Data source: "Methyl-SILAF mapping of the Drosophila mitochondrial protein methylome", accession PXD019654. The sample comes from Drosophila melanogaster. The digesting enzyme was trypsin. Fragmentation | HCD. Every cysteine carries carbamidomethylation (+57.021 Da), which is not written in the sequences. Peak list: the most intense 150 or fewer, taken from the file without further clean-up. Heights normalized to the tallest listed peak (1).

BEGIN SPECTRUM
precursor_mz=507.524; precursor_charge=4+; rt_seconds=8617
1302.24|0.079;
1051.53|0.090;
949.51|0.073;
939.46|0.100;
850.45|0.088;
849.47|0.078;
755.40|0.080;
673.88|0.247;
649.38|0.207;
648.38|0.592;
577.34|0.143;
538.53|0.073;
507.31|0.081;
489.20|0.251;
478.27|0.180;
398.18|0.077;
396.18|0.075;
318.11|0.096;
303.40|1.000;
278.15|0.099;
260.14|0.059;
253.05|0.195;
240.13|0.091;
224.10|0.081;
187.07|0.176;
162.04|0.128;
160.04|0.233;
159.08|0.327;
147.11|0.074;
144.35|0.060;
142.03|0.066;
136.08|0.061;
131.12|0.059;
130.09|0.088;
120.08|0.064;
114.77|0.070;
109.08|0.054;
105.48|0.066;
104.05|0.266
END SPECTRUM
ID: DAMVEVHGVLNTIAVSLMK, probable, 90%
Mods: none; Elemental formula: C88H151N23O27S2; Calculated monoisotopic mass: 2026.0591 Da; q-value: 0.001
Peak assignments: [(147.11, "y1"), (278.15, "y2"), (478.27, "y4"), (577.34, "y5"), (648.38, "y6"), (187.07, "b2"), (318.11, "b3"), (1051.53, "b10"), (130.09, "y1-NH3"), (260.14, "y2-H2O"), (159.08, "a2"), (104.05, "immonium M"), (649.38, "y6 iso1")]